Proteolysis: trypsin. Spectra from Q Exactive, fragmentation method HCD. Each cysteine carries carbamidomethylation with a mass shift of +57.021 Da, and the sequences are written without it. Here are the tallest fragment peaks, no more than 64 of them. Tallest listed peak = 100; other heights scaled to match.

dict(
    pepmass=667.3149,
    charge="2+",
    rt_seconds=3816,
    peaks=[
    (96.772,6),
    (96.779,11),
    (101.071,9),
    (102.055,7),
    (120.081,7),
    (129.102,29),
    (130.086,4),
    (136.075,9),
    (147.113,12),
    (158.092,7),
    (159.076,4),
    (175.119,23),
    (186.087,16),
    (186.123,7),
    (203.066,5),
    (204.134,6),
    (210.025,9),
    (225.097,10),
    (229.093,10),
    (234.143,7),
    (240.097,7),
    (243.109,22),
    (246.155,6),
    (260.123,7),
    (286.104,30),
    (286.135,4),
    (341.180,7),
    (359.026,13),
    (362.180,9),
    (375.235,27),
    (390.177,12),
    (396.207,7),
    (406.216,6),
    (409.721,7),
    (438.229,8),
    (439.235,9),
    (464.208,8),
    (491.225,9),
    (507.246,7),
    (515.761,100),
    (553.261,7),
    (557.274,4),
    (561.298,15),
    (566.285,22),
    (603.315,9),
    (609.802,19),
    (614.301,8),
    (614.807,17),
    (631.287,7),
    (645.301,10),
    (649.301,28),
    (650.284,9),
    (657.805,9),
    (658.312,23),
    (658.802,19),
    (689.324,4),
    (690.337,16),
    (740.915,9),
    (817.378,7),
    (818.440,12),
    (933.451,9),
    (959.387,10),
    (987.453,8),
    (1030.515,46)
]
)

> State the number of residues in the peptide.
Its length is 12 residues.

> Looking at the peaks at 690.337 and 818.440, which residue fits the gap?
The step is 128.103; lysine (K) has residue mass 128.095 and matches it.

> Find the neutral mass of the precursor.
The calculation (m/z − 1.00728) × 2 returns 1332.615 Da.

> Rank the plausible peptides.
{"DSTPDKEADSIR": 0.99}

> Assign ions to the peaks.
- y9++, 515.761
- y9, 1030.515
- b3-H2O, 286.104
- y3, 375.235
- y1, 175.119
- precursor-H2O++, 658.312
- y10++, 566.285
- precursor-NH3++, 658.802
- y11++, 609.802
- y6, 690.337
- y5, 561.298
- y7, 818.440
- b9, 959.387
- y7++, 409.721
- E immonium, 102.055
- y1-NH3, 158.092
- internal PDK, 341.180
- y9-NH3++, 507.246
- b2, 203.066
- y10-H2O++, 557.274

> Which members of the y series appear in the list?
y1, y3, y5, y6, y7, y9, y10 and y11.

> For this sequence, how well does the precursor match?
From the calculated m/z, 667.3151, an error of -0.4 ppm follows.

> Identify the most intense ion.
The peak at m/z 515.761 belongs to y9++, i.e. the last 9 residues (PDKEADSIR), charge 2+.

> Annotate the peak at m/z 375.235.
Ion y3 is the peak at m/z 375.235: the last 3 residues (SIR), charge 1+.